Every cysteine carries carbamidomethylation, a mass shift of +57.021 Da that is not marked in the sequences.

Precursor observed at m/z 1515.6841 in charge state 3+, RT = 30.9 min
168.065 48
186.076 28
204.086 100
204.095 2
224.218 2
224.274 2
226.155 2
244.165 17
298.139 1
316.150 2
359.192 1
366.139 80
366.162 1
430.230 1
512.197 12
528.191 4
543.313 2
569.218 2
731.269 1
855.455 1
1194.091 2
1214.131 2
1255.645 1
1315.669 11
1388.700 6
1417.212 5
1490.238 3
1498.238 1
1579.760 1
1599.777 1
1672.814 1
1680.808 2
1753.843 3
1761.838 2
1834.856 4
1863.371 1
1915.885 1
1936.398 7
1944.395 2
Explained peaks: 204.086 (ox HexNAc), 366.139 (ox HexHexNAc), 168.065 (ox HexNAc-2H2O), 186.076 (ox HexNAc-H2O), 244.165 (y2), 512.197 (ox HexHexNAcFuc), 1315.669 (Y1^2+), 1388.700 (Y1+Fuc^2+), 1417.212 (Y2^2+), 528.191 (ox Hex2HexNAc), 1490.238 (Y2+Fuc^2+), 1753.843 (b16-H2O), 226.155 (y2-H2O), 316.150 (b3), 543.313 (y5), 1214.131 (Y0^2+), 298.139 (b3-H2O), 359.192 (y3), 1498.238 (Y3^2+), 855.455 (b8), 430.230 (y4)
Likeliest peptide: LDSLVAQQLQSKNECGILADPK plus an N-glycan near 2118 Da; its composition is open
Probability correct: 0.90
Alternatives: none in contention
Observed mass: 4544.030 Da

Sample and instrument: Digestion protease: trypsin. Fragmentation type: HCD.